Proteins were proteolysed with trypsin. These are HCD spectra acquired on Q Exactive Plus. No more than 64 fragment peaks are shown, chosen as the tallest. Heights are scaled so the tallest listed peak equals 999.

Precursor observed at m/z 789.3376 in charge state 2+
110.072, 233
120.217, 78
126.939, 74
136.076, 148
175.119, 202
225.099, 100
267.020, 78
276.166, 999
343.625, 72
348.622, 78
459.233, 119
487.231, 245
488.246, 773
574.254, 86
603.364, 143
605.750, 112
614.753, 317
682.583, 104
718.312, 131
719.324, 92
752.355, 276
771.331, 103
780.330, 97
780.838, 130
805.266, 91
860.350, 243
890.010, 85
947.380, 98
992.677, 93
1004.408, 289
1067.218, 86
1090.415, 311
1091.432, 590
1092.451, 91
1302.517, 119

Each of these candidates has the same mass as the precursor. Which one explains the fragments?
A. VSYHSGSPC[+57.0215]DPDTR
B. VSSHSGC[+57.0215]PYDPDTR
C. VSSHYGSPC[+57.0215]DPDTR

A.

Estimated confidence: secure
Marked peaks: 110.072 H immonium, 136.076 Y immonium, 175.119 y1, 225.099 internal HS, 276.166 y2, 459.233 a4, 487.231 b4, 488.246 y4, 574.254 b5, 605.750 y11-H2O++, 614.753 y11++, 718.312 b7, 780.330 parent-H2O++, 780.838 parent-NH3++, 860.350 y7, 947.380 y8, 1004.408 y9, 1090.415 b10, 1091.432 y10, 1302.517 b12